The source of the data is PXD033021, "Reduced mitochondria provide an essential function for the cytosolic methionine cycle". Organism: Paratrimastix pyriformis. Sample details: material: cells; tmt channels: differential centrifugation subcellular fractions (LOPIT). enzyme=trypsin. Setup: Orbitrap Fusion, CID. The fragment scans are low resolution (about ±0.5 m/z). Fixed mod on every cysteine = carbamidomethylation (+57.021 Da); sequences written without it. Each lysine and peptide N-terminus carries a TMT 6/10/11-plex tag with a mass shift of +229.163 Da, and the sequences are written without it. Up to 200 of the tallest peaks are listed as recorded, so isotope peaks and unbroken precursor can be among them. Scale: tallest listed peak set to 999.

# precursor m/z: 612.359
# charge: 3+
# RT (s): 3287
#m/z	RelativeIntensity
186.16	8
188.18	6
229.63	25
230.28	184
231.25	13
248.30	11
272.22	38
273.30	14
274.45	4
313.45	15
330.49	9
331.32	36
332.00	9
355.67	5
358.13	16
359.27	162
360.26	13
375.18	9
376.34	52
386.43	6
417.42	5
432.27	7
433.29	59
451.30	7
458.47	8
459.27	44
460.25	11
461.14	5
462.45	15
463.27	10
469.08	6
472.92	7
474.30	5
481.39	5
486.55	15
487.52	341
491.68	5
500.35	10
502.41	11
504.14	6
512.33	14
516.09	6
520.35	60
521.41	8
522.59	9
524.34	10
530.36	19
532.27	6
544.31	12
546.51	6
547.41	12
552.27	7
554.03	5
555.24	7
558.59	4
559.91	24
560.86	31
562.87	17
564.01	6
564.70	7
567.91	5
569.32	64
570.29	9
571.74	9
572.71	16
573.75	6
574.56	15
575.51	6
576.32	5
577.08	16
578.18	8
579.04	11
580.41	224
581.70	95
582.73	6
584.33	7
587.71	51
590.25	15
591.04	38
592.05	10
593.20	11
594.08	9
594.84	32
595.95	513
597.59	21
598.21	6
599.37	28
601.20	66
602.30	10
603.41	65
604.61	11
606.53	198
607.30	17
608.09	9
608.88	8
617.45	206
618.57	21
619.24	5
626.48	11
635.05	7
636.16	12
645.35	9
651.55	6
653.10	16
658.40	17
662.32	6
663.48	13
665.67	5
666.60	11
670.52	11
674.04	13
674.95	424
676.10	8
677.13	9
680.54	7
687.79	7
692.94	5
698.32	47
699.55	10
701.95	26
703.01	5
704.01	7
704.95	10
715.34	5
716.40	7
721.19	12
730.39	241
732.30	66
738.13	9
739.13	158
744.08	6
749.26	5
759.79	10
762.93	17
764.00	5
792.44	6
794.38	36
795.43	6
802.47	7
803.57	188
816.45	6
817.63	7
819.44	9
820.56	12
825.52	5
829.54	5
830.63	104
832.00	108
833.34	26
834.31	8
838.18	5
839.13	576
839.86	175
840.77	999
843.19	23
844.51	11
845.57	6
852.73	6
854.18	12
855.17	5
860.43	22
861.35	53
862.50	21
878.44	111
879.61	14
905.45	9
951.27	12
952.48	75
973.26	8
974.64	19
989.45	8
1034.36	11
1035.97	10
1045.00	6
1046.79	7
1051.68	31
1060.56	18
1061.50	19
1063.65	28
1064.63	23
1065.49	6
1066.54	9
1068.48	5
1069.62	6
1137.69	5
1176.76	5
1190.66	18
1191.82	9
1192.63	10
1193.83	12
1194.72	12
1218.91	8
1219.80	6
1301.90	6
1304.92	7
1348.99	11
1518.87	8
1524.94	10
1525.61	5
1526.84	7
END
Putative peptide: EQPNYKPSGK (prob. 99%)
Modified residues: only the fixed ones; Formula: C74[13C]12H138N17[15N]3O23; Theoretical neutral mass: 1834.0557 Da; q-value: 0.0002; Observed mass: 1834.055 Da
Peak annotations:
376.34: y1
433.29: y2
520.35: y3
617.45: y4
569.32: y6^2
674.95: y8^2
739.13: y9^2
359.27: b1
698.32: b4
861.35: b5
701.95: b8^2
599.37: y4-H2O
331.32: a1
459.27: a2
606.53: p-H2O^3
360.26: b1+i
521.41: y3+i
618.57: y4+i
862.50: b5+i